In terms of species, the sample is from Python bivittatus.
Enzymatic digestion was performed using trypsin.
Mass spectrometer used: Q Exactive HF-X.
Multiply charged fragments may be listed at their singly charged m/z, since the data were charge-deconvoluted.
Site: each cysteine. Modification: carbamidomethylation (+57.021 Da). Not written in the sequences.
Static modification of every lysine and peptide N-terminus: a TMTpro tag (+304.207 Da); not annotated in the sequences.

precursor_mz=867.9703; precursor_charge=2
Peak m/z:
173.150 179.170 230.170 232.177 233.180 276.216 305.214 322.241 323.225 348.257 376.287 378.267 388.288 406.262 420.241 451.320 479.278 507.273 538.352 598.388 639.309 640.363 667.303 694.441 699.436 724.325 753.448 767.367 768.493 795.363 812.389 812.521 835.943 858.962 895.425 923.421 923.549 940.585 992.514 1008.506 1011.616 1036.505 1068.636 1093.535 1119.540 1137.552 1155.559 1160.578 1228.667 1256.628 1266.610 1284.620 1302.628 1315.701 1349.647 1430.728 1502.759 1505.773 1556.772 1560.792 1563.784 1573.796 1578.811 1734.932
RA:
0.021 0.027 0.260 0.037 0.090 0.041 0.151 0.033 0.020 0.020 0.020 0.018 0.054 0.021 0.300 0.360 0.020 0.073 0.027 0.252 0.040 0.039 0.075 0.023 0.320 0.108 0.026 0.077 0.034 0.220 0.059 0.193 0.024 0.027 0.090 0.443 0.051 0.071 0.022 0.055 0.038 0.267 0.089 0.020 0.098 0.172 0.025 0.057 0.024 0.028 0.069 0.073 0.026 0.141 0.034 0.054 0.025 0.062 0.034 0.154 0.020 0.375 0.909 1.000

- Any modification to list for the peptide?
  No, none.

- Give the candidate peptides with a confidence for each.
  - DSCGAQLTFK (almost certain)

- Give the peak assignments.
  y1 at 451.320 | y2 at 598.388 | y3 at 699.436 | y4 at 812.521 | y5 at 940.585 | y6 at 1011.616 | y7 at 1068.636 | y8 at 1228.667 | y9 at 1315.701 | b1 at 420.241 | b2 at 507.273 | b3 at 667.303 | b4 at 724.325 | b5 at 795.363 | b6 at 923.421 | b7 at 1036.505 | b8 at 1137.552 | b9 at 1284.620 | y5-NH3 at 923.549 | b8-H2O at 1119.540 | b9-H2O at 1266.610 | a2 at 479.278 | a3 at 639.309 | a5 at 767.367 | a6 at 895.425 | a7 at 1008.506 | a9 at 1256.628 | precursor-H2O(2+) at 858.962 | precursor at 1734.932 | tag ion at 305.214

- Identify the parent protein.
  Titin (TTN, A0A9F5I8Y1), residues 6844 to 6853.

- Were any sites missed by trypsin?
  The peptide contains none.

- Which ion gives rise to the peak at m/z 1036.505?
  m/z: 1036.505 | Ion: b7 | Description: the first 7 residues (DSCGAQL), charge 1+

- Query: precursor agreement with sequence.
  Taking 867.9707 as the calculated m/z, the error equals -0.4 ppm.